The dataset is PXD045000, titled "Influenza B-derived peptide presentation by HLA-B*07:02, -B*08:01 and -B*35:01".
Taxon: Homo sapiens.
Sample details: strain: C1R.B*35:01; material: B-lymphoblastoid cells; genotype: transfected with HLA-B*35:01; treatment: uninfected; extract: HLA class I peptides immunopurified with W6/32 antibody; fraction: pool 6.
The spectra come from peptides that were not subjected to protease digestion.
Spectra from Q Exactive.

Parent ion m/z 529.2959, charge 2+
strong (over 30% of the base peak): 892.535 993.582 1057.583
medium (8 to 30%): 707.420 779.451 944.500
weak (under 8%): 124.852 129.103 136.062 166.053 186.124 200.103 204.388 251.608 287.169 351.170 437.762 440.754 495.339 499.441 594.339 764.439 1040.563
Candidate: IPRKPDGKM[Oxidation]
Confidence in the match: confident, 99%
PTMs: oxidation on M9 | Formula: C45H80N14O13S | Precursor mass error: +2.1 ppm | Matched intensity: 72% | Cleavages seen: 5 of 8 | Source protein: RNA-binding protein 28 (RBM28, Q9NW13) | Location: 145-153 | Organism: Homo sapiens | Precursor neutral mass: 1056.577 Da | Order not shown by the fragments: P2-K4, P5-D6
Peak labels: y1 166.053, y3 351.170, y8 944.500, b4 495.339, b6 707.420, b7 764.439, b8 892.535, y3-64 287.169, b8-18^2+ 437.762, precursor 1057.583, internal PRKPD 594.339